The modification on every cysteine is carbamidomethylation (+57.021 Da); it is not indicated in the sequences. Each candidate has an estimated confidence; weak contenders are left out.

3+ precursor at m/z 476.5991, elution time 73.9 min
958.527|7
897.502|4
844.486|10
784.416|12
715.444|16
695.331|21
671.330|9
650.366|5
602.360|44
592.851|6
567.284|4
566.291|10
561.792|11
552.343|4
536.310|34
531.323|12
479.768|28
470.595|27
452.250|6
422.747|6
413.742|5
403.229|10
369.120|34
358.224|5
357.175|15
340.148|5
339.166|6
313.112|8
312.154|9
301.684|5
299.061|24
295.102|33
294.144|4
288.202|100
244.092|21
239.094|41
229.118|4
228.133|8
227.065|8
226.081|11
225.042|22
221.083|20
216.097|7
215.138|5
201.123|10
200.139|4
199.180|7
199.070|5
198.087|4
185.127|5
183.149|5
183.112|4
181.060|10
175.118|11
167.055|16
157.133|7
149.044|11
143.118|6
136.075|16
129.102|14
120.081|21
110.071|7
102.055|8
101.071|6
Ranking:
  QDILNEIAKDIR (99%)
Theoretical neutral mass: 1426.7780 Da; Error: -1.8 ppm; Explained intensity: 58%; Bonds covered: 11 of 11; From protein: Ras GTPase-activating-like protein IQGAP2 (IQGAP2, Q13576); Precursor neutral mass: 1426.775 Da; Order not shown by the fragments: none
Labelled peaks:
101.071	a1
102.055	imm(E)
157.133	internal-IA-CO
175.118	y1
185.127	internal-IA
200.139	internal-AK
201.123	internal-DI-CO
216.097	a2
226.081	b2-H2O
227.065	b2-NH3
228.133	internal-LN
229.118	internal-DI
244.092	b2
288.202	y2
301.684	y5++
339.166	b3-H2O
340.148	b3-NH3
357.175	b3
358.224	y6++
403.229	y3
413.742	y7-H2O++
422.747	y7++
452.250	b4-H2O
470.595	precursor-H2O+++
479.768	y8++
531.323	y4
536.310	y9++
561.792	b10-H2O++
566.291	b5-H2O
592.851	y10++
602.360	y5
650.366	y11++
695.331	b6-H2O
715.444	y6
844.486	y7
958.527	y8

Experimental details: The sample derives from Homo sapiens. Conditions of this sample: extract: whole proteome; method: triplex SILAC (light/medium/heavy), basic reversed-phase fractionation, Q Exactive; silac mix: light lenalidomide 1 uM, medium lenalidomide 10 uM, heavy DMSO; fraction: 06. These are HCD spectra.